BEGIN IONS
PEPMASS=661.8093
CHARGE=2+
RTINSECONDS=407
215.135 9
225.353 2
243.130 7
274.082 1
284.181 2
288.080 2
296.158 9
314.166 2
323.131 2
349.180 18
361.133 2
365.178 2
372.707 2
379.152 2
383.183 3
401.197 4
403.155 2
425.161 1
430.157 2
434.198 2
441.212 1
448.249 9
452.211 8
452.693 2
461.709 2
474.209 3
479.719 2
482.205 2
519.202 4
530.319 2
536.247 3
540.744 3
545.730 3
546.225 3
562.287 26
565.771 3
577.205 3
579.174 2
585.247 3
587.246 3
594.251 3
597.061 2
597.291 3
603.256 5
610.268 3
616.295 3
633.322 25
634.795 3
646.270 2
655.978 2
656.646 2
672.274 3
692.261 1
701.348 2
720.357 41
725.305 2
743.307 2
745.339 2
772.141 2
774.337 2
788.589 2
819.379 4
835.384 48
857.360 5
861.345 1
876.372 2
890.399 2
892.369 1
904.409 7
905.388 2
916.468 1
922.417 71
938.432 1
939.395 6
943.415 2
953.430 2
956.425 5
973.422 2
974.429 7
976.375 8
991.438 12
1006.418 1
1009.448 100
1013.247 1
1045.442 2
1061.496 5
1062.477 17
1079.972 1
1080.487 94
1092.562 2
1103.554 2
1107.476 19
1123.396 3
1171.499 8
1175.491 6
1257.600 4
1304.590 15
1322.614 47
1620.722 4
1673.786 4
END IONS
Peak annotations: y3+ +SSR 349.180, y4+ +V 448.249, y5+ +N 562.287, y6+ +A 633.322, y7+ +S 720.357, y8+ +D 835.384, y9+ +S 922.417, y9++ 461.709, y10+ +S 1009.448, y11+ +A 1080.487, y11++ 540.744, y12++ +I 597.291, b2+ +EI 243.130, b3+ +A 314.166, b4+ +S 401.197, b6+ +SD 603.256, b10+ 974.429, y6-NH3+ 616.295, y9-H2O+ 904.409, y9-NH3+ 905.388, y10-H2O+ 991.438, y11-H2O+ 1062.477, b3-H2O+ 296.158, b4-H2O+ 383.183, b6-H2O+ 585.247, b7-H2O+ 672.274, b8-H2O+ 743.307, b9-H2O+ 857.360, b10-H2O+ 956.425, a2+ 215.135, precursor+ 1322.614, internal ASSD 361.133
Top candidate: EIASSDSANVSSR
Assignment confidence: firm, 99%
Competing matches: none
Modified residues: none
Calculated monoisotopic mass: 1321.6110 Da
Cleavages seen: 10 of 12
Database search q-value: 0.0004
Organism: Homo sapiens
Neutral mass: 1321.604 Da
Order taken from the database: S11-R13

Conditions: Species: Homo sapiens. The sample: material: pleural effusion cells; clinical group: epithelioid malignant pleural mesothelioma; extract: HLA class I peptides (W6/32 immunoprecipitation). Measurement was carried out with no protease digestion. Mass spectrometer used: Bruker Daltonics timsTOF series.